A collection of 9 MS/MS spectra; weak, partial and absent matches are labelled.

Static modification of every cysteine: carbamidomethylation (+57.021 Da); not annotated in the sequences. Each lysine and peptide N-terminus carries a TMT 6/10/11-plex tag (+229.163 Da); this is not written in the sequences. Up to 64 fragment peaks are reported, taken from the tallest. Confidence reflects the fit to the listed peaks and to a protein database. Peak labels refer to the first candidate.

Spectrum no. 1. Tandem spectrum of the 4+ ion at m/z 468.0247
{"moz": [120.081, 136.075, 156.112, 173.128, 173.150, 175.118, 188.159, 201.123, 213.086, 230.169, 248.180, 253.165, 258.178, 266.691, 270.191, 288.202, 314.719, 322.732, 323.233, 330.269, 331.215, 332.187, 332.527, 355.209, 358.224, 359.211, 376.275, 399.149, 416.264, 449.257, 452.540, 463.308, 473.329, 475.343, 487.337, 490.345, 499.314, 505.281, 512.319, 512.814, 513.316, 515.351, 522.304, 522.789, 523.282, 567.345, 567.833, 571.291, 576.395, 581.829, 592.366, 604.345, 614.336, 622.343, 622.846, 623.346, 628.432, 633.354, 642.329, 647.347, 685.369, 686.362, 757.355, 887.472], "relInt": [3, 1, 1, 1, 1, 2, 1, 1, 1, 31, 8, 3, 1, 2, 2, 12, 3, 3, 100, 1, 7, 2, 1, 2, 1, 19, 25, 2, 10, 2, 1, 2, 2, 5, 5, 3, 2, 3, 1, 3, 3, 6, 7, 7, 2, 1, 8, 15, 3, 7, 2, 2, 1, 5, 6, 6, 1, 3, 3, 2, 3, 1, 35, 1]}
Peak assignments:
376.28  y1
475.34  y2
576.40  y3
331.22  b1
505.28  b3
604.35  b4
449.26  b6++
581.83  b9++
647.35  b10++
230.17  cleaved tag
Candidates, best first:
1. TSSVHRPPAMTVK - 0.90
Molecular formula: C76[13C]8H143N21[15N]2O22S | Order taken from the database: H5-R6, P7-A9

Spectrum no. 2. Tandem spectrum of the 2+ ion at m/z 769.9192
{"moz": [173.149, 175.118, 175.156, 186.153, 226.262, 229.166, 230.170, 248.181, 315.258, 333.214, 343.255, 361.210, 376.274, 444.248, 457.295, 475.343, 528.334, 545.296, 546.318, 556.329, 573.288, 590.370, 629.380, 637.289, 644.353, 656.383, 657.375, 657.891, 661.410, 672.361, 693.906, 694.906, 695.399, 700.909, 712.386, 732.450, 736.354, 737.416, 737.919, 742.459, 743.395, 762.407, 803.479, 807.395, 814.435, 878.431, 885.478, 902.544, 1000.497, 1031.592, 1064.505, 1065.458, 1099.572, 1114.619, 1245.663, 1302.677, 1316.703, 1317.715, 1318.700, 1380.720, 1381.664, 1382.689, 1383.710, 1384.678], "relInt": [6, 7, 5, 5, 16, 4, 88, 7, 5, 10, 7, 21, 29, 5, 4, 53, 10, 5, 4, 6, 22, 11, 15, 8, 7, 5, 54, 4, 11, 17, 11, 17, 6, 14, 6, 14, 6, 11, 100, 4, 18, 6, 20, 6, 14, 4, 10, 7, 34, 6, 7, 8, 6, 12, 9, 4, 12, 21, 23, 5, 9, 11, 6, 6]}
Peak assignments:
376.27  y1
475.34  y2
590.37  y3
661.41  y4
732.45  y5
803.48  y6
902.54  y7
1031.59  y8
361.21  b1
637.29  b3
736.35  b4
807.40  b5
878.43  b6
1064.51  b8
444.25  b2-CH4SO
573.29  b3-CH4SO
672.36  b4-CH4SO
743.40  b5-CH4SO
814.44  b6-CH4SO
1000.50  b8-CH4SO
1099.57  b9-CH4SO
333.21  a1
737.92  p-CH4SO++
230.17  cleaved tag
Candidates, best first:
1. MM(ox)EVAAADVK - 0.98
Molecular formula: C60[13C]8H117N13[15N]2O20S2 | Order taken from the database: none

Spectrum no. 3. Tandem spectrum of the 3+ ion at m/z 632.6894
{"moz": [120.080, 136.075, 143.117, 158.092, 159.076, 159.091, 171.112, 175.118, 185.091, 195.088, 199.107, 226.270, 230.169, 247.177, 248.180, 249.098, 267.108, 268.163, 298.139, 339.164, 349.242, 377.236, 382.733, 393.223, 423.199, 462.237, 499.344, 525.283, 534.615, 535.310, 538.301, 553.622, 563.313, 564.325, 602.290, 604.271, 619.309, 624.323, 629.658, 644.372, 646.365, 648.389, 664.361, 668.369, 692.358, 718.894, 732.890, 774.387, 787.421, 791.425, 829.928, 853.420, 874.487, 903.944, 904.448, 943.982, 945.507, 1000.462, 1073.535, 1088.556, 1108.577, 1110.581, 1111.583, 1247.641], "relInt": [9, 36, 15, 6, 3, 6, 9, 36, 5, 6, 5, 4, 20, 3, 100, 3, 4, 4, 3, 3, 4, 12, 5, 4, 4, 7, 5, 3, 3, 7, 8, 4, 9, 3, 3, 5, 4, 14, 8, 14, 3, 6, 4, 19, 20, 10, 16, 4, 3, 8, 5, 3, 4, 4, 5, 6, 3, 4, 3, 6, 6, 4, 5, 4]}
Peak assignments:
175.12  y1
499.34  b3
382.73  b5++
158.09  y1-NH3
230.17  cleaved tag
Candidates, best first:
1. GVLHQVMVLDSEALR - 0.60
2. something else - 0.40

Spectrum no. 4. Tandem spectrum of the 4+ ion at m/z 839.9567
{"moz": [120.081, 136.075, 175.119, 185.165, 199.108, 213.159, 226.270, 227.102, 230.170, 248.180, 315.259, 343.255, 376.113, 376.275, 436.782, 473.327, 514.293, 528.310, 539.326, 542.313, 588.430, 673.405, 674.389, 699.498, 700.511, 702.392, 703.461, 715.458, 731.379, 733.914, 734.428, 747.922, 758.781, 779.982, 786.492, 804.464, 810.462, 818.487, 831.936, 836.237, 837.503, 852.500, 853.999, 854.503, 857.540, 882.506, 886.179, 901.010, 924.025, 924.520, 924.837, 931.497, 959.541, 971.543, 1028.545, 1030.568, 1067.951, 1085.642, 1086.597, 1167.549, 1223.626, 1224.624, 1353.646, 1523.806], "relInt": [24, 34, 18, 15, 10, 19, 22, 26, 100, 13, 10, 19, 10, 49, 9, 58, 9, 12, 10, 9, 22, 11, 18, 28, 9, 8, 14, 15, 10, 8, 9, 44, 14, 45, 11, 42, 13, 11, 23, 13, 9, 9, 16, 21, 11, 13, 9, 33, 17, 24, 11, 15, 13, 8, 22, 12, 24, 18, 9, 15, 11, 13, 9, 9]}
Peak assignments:
376.28  y1
473.33  y2
673.41  y4
931.50  y6
1028.55  y7
343.26  b1
436.78  b4++
674.39  b8++
747.92  b9++
804.46  b10++
854.00  b11++
882.51  b12++
924.03  b13-H2O++
924.52  b13-NH3++
959.54  b14-H2O++
315.26  a1
120.08  imm. F
136.08  imm. Y
230.17  cleaved tag
854.50  b11++ iso1
Candidates, best first:
1. LGKDPNTYFIVGTAMVYPEEAEPK - 0.99
Molecular formula: C146[13C]12H245N30[15N]3O44S | Order taken from the database: G2-D4, P5-Y8, T13-Y17, A21-E22

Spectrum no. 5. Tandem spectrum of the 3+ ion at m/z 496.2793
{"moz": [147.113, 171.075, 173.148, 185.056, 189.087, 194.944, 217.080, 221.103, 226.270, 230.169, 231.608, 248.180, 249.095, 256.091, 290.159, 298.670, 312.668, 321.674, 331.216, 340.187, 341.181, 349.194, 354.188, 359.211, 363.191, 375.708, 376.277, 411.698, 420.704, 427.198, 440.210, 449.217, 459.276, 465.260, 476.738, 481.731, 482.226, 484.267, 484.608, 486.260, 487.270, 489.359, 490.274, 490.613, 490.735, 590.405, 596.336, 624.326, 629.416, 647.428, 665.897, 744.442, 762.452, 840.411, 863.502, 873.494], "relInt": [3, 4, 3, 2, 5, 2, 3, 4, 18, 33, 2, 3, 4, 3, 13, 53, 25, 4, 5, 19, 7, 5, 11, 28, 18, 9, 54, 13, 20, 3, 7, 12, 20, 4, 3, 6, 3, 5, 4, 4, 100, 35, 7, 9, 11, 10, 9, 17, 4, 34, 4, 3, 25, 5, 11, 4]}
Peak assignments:
376.28  y1
489.36  y2
590.41  y3
647.43  y4
762.45  y5
863.50  y6
359.21  b1
487.27  b2
624.33  b3
312.67  b3++
363.19  b4++
840.41  b5
420.70  b5++
449.22  b6++
629.42  y4-H2O
744.44  y5-H2O
354.19  b4-H2O++
411.70  b5-H2O++
440.21  b6-H2O++
490.74  b7-H2O++
331.22  a1
459.28  a2
596.34  a3
490.27  p-H2O+++
189.09  TD-CO internal
217.08  TD internal
230.17  cleaved tag
490.61  p-H2O+++ iso1
Candidates, best first:
1. EQHTDGTLK - 0.99
Molecular formula: C58[13C]8H109N15[15N]2O21 | Order taken from the database: none

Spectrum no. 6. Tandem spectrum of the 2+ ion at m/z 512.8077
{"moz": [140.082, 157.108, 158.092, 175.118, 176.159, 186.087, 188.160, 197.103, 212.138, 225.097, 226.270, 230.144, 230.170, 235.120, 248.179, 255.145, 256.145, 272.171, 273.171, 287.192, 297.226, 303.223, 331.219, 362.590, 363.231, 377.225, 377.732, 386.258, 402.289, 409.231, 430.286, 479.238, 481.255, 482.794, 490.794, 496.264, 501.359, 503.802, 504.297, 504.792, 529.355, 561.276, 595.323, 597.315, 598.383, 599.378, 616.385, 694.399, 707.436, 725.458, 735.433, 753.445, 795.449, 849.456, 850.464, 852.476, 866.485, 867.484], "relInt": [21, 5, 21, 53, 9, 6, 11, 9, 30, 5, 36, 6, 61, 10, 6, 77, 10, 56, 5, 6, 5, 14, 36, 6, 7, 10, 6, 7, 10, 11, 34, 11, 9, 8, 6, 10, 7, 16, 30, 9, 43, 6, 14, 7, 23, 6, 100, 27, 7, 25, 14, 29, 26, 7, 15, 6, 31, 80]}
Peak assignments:
175.12  y1
272.17  y2
409.23  y3
496.26  y4
595.32  y5
694.40  y6
331.22  b1
430.29  b2
529.36  b3
616.39  b4
753.45  b5
377.23  b5++
157.11  y1-H2O
158.09  y1-NH3
255.15  y2-NH3
479.24  y4-NH3
598.38  b4-H2O
735.43  b5-H2O
303.22  a1
402.29  a2
501.36  a3
503.80  p-H2O++
504.30  p-NH3++
197.10  SH-CO internal
225.10  SH internal
235.12  HP internal
230.17  cleaved tag
Candidates, best first:
1. TVVSHPR - 0.99
Molecular formula: C42[13C]4H78N13[15N]O12 | Order taken from the database: none

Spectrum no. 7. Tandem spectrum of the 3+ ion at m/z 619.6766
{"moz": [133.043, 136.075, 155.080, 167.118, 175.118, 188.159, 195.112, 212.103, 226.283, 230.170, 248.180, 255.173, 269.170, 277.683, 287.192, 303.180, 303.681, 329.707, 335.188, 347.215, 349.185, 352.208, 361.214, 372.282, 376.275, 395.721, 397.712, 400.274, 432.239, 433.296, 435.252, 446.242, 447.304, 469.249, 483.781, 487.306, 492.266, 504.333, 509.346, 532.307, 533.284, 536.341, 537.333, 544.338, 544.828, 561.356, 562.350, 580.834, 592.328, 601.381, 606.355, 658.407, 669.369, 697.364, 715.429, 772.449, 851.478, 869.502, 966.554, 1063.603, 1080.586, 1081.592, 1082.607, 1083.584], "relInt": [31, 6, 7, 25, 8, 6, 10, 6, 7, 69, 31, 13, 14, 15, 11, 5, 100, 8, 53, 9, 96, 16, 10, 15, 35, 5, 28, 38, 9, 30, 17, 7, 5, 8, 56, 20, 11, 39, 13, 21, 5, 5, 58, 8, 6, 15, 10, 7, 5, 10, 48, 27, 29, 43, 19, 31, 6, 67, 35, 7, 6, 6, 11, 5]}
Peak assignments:
376.28  y1
433.30  y2
504.33  y3
561.36  y4
658.41  y5
329.71  y5++
715.43  y6
772.45  y7
869.50  y8
435.25  y8++
966.55  y9
483.78  y9++
1063.60  y10
532.31  y10++
580.83  y11++
287.19  b1
400.27  b2
537.33  b3
269.17  b3++
697.36  b4
349.19  b4++
397.71  b5++
446.24  b6++
487.31  y3-NH3
372.28  a2
669.37  a4
155.08  PG internal
167.12  PP-CO internal
195.11  PP internal
212.10  PGG internal
133.04  imm. C(cam)
230.17  cleaved tag
Candidates, best first:
1. GLHCPPPPGGPGAGK - 0.99
Molecular formula: C77[13C]8H135N21[15N]2O21S | Order taken from the database: none

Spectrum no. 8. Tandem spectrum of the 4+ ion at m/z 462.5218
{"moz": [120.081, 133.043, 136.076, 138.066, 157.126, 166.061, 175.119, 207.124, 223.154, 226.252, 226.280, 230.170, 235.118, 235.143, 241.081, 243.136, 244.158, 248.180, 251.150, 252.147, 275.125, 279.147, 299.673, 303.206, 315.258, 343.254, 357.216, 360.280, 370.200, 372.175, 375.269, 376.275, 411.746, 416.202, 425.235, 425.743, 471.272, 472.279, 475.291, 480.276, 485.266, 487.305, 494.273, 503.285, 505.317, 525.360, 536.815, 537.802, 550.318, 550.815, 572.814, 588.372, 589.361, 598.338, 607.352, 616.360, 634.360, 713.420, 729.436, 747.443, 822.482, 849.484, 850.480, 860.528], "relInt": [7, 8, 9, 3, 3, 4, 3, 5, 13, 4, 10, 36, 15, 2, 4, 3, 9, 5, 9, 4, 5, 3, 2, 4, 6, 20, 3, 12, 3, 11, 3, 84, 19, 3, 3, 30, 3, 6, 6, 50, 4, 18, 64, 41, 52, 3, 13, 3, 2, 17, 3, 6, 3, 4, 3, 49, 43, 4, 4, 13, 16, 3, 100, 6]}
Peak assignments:
376.28  y1
505.32  y2
634.36  y3
747.44  y4
860.53  y5
343.25  b1
503.29  b2
713.42  b4
850.48  b5
425.74  b5++
494.27  b6++
550.82  b7++
607.35  b8++
487.31  y2-H2O
244.16  y2-H2O++
729.44  y4-H2O
315.26  a1
475.29  a2
588.37  a3
822.48  a5
616.36  p+++
207.12  PH-CO internal
223.15  HI-CO internal
235.12  PH internal
243.14  LE internal
251.15  HI internal
275.13  HH internal
372.18  PHH internal
133.04  imm. C(cam)
230.17  cleaved tag
Candidates, best first:
1. LCLPHHILEEK - 0.99
Molecular formula: C78[13C]8H141N19[15N]2O21S | Order taken from the database: L3-P4

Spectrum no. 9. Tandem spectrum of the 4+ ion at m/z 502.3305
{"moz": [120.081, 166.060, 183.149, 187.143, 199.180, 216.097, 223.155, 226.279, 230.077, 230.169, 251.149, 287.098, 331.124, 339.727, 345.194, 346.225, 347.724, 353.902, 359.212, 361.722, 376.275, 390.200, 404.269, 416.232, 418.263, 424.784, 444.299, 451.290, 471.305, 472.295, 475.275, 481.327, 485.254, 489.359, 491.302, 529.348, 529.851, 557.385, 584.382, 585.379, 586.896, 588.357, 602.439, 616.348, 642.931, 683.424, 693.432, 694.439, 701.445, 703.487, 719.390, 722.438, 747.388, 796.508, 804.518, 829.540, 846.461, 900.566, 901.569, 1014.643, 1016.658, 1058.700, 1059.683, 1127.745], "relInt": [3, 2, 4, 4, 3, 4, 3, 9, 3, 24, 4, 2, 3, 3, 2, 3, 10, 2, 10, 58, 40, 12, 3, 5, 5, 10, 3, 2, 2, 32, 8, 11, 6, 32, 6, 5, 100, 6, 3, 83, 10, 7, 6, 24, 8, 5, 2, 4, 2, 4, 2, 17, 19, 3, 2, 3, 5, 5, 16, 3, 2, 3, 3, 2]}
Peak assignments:
376.28  y1
491.30  y2
424.78  y3++
481.33  y4++
1058.70  y5
529.85  y5++
642.93  y7++
359.21  b1
472.30  b2
585.38  b3
722.44  b4
361.72  b4++
418.26  b5++
444.30  a2
557.39  a3
694.44  a4
223.16  IH-CO internal
251.15  IH internal
683.42  PIKD internal
230.17  cleaved tag
Candidates, best first:
1. ELIHLLPIKDK - 0.99
Molecular formula: C86[13C]12H167N18[15N]3O22 | Order taken from the database: none

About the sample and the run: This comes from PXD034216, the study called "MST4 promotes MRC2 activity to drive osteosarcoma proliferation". Taxonomy: Homo sapiens. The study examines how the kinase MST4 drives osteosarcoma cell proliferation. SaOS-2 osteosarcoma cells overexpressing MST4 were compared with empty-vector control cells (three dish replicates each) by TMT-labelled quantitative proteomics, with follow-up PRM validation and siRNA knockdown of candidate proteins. Experimental condition: strain: SaOS-2; material: osteosarcoma cells; tmt mix: MST4 overexpression and empty vector control, three replicates each. The peptides come from proteins digested with trypsin. Tandem mass spectra were obtained on Orbitrap Fusion by means of HCD fragmentation.